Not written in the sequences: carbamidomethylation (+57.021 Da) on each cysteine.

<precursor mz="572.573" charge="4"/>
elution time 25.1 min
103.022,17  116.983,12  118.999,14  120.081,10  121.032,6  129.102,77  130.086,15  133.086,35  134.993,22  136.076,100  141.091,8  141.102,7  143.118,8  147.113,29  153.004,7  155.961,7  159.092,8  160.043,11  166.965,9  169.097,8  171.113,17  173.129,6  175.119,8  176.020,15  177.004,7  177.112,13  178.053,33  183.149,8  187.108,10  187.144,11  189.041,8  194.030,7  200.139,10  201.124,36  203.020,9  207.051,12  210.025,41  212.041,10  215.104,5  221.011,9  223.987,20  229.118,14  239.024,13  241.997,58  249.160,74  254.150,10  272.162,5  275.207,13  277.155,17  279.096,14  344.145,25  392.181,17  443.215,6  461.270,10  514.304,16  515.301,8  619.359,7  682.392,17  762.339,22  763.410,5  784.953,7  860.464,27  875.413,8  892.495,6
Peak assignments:
| m/z | ion |
|---|---|
| 147.113 | y1 +K |
| 275.207 | y2 +K |
| 461.270 | y4 +GE |
| 784.953 | y14^2+ |
| 277.155 | b2 +LY |
| 392.181 | b3 +D |
| 129.102 | y1-H2O |
| 130.086 | y1-NH3 |
| 249.160 | a2 |
| 344.145 | DID internal |
| 443.215 | DIDV internal |
| 136.076 | immonium Y |
Top hit: LYDIDVAKVNTLIRPDGEKK - 90%
Matched intensity: 35% | Bonds covered: 6 of 19 | Species: Mus musculus

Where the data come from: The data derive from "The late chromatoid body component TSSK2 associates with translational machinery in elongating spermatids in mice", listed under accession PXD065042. The specimen is from Mus musculus. Conditions of this sample: strain: C57BL/6; material: testis lysate; treatment: anti-TSSK2 immunoprecipitation; extract: co-immunoprecipitation on Protein G beads. Proteins were proteolysed with trypsin. MS2 spectra: HCD, acquired on Q Exactive HF.